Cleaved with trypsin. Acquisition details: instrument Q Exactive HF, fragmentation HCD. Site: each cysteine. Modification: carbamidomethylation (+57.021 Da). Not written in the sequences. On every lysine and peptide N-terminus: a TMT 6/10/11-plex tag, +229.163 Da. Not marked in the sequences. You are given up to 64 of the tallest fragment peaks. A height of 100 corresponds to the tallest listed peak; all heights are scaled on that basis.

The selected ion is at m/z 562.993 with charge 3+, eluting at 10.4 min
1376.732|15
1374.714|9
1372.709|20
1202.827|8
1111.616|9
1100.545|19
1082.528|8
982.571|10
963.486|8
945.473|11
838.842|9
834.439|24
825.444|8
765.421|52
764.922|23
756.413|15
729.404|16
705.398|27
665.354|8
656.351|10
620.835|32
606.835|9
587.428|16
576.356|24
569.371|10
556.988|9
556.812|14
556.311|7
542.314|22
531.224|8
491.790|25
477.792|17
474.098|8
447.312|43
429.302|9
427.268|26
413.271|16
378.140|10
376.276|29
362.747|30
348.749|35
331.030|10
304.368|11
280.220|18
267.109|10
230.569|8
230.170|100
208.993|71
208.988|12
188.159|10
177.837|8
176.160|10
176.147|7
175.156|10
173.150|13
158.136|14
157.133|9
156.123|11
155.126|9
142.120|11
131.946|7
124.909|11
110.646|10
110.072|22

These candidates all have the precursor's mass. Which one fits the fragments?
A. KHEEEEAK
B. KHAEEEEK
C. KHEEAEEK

A
Matched b and y ions per candidate: 16 for A, 6 for B and 11 for C.

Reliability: 0.99
Peak identities: H immonium at 110.072, tag ion at 230.170, b2++ at 362.747, y1+ at 376.276, b3++ at 427.268, y2-H2O+ at 429.302, y2+ at 447.312, b4++ at 491.790, b5++ at 556.311, p-H2O+++ at 556.988, y3+ at 576.356, b1+ at 587.428, b6++ at 620.835, b7++ at 656.351, y4+ at 705.398, y5+ at 834.439, y6-H2O+ at 945.473, y6+ at 963.486, b4+ at 982.571, y7-H2O+ at 1082.528, y7+ at 1100.545, b5+ at 1111.616